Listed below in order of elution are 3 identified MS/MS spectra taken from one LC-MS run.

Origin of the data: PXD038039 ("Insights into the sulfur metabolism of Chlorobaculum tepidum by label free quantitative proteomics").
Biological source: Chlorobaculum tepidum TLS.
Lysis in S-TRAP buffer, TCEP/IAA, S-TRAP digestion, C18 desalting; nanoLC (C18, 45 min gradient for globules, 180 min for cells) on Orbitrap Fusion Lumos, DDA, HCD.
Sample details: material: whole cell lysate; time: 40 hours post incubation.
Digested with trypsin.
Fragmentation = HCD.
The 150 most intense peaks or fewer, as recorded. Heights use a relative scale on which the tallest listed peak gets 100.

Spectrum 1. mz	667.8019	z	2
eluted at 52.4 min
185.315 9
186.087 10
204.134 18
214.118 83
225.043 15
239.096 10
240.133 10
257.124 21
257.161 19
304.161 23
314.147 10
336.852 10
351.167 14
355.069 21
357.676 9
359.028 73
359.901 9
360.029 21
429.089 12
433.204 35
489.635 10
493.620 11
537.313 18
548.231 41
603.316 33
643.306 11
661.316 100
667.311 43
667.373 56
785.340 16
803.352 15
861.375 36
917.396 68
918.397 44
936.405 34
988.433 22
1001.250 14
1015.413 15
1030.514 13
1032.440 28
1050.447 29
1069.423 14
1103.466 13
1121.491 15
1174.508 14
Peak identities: 661.32 y5, 214.12 b3, 548.23 y4, 861.38 y6-H2O, 433.20 y3, 936.41 y7, 1050.45 y8, 1032.44 y8-H2O, 304.16 y2, 257.12 int AAN, 1121.49 y9, 1174.51 y10-H2O, 1103.47 y9-H2O, 643.31 y5-H2O, 186.09 int AN, 314.15 int AANG
Proposed sequence: AAAANGW[Dioxidation]IDEER
ID confidence: 0.90
PTMs: dioxidation on W7
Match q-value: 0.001
From protein: Delta-aminolevulinic acid dehydratase (hemB, Q8KCJ0)
Protein's organism: Chlorobaculum tepidum
Neutral mass: 1333.589 Da

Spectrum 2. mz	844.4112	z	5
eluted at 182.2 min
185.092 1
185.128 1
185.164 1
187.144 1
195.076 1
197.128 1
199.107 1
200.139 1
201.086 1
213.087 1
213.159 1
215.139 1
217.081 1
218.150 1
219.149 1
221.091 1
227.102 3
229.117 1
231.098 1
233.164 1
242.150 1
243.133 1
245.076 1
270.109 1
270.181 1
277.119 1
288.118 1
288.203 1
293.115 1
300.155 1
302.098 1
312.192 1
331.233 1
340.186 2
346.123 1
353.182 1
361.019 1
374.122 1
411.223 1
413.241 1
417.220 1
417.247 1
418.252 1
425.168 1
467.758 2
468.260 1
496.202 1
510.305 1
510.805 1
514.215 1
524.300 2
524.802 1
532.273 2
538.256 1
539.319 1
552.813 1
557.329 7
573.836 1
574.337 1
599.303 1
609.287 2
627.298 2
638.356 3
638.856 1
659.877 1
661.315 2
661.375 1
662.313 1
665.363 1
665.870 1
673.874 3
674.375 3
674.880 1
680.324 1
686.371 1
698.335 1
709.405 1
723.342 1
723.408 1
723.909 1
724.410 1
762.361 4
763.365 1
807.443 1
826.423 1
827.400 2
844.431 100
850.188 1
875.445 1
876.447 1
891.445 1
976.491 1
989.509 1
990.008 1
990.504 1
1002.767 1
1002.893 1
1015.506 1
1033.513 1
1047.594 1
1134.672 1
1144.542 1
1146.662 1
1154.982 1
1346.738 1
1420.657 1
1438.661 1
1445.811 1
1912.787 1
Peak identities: 762.36 y6, 674.38 b12++ 13C, 673.87 b12++, 638.36 b11++, 661.32 y5, 467.76 b8++, 524.30 b9++, 532.27 y4, 411.22 b4-NH3, 723.41 b13++, 288.20 y2, 638.86 b11++ 13C, 524.80 b9++ 13C, 875.45 y7, 417.25 y3, 1033.51 y9, 574.34 b10++ 13C, 300.16 int AEV, 763.37 y6 13C, 1047.59 b9, 468.26 b8++ 13C, 573.84 b10++, 723.91 b13++ 13C, 876.45 y7 13C, 270.11 int EGT-H2O, 665.36 b12-NH3++, 288.12 int EGT, 674.88 b12++ 13C2, 662.31 y5 13C, 976.49 y8, 200.14 b2, 1420.66 y12-H2O, 1146.66 b10, 374.12 int DEE, 1015.51 y9-H2O, 1144.54 y10-H2O, 242.15 int AVA, 1445.81 b13, 1346.74 b12, 346.12 int ETD, 418.25 y3 13C, 1438.66 y12, 665.87 b12-NH3++ 13C, 724.41 b13++ 13C2, 413.24 int AEVL
Proposed sequence: KAEVLHQQLVEAVAETDEELM[Oxidation]NHFFEEGTLTEDELR as its M+2 isotope
ID confidence: 0.85
PTMs: oxidation on M21
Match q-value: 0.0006
From protein: Elongation factor G (fusA-2, Q8KG26)
Protein's organism: Chlorobaculum tepidum
Neutral mass: 4217.020 Da (M+2 peak)

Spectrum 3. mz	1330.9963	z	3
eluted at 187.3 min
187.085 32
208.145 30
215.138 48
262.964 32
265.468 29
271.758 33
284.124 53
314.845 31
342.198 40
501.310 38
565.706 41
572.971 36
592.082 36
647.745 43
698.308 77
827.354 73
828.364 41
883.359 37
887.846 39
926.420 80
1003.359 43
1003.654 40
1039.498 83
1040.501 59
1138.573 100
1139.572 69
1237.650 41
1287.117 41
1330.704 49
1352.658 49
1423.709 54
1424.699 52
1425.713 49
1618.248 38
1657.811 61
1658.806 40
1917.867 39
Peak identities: 1138.57 y10, 1039.50 y9, 926.42 y8, 698.31 y6, 827.35 y7, 1139.57 y10 13C, 1657.81 y15, 1040.50 y9 13C, 1423.71 y13, 284.12 int PDA, 1352.66 y12, 215.14 b2, 828.36 y7 13C, 1237.65 y11, 1658.81 y15 13C
Proposed sequence: TLVFSGDLGQYDSPILNNPDAIAYADVVLVESTYGDR as its M+3 isotope
ID confidence: 0.85
PTMs: none
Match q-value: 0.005
From protein: Metallo-beta-lactamase superfamily protein (CT0598, Q8KET4)
Protein's organism: Chlorobaculum tepidum
Neutral mass: 3989.967 Da (M+3 peak)